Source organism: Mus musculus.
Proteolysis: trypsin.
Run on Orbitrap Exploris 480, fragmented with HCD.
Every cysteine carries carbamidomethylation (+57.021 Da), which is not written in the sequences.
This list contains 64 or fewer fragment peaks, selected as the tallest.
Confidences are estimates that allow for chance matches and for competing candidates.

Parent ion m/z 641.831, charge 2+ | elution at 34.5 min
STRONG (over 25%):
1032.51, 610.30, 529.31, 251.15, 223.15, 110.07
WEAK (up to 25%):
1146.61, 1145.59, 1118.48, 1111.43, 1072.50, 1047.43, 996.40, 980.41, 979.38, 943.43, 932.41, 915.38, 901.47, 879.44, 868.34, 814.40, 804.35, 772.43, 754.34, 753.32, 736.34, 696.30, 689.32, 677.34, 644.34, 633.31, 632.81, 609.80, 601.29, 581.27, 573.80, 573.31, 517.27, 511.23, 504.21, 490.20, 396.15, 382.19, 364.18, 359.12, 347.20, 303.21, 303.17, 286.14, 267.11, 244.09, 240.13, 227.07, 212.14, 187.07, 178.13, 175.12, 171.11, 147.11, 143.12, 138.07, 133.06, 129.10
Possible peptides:
* HLMEKDPEKR 99%
PTMs: none | Elemental formula: C54H91N17O17S | Calculated mass: 1281.6500 Da | Bond coverage: 8 of 9 | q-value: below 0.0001 | Protein: Calcium/calmodulin-dependent protein kinase type 1 (Camk1, Q91YS8) | Residues: 255-264
Identified fragments:
* 175.12 = y1
* 303.21 = y2
* 529.31 = y4
* 644.34 = y5
* 772.43 = y6
* 901.47 = y7
* 1032.51 = y8
* 1145.59 = y9
* 573.31 = y9^2
* 251.15 = b2
* 382.19 = b3
* 511.23 = b4
* 364.18 = b3-18
* 736.34 = b6-18
* 223.15 = a2
* 504.21 = int. MEKD
* 110.07 = imm H
Another precursor seems to contribute: VADQDGDSM(ox)ATR, 2+, precursor 641.27. Ions: b2 171.11, b3 286.14, y3 347.20, y5 581.27, y6 696.30, y7 753.32, y8 868.34, y9 996.40, y10 1111.43